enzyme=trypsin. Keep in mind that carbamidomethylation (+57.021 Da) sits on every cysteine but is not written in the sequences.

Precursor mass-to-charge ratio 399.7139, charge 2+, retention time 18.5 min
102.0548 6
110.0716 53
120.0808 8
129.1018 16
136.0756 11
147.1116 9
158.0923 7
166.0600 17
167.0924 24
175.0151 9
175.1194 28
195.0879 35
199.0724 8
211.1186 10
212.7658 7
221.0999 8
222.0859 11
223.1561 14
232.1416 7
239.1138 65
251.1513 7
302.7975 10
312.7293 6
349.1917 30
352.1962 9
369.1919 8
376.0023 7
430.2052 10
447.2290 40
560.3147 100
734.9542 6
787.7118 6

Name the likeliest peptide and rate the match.
THINTGR 99%

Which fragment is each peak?
mz,ion
175.1194,y1 +R
232.1416,y2 +G
447.2290,y4 +NT
560.3147,y5 +I
349.1917,y6 2+ +H
239.1138,b2 +TH
352.1962,b3 +I
158.0923,y1-NH3
430.2052,y4-NH3
221.0999,b2-H2O
211.1186,a2
223.1561,int. HI-CO
251.1513,int. HI
110.0716,H immonium

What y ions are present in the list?
y1, y2, y4, y5 and y6.

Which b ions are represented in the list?
b2 and b3.

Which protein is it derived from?
Stromal cell-derived factor 2 (Sdf2, Q9DCT5, Mus musculus), residues 95 to 101; the same sequence is also encoded elsewhere (other genes: 1).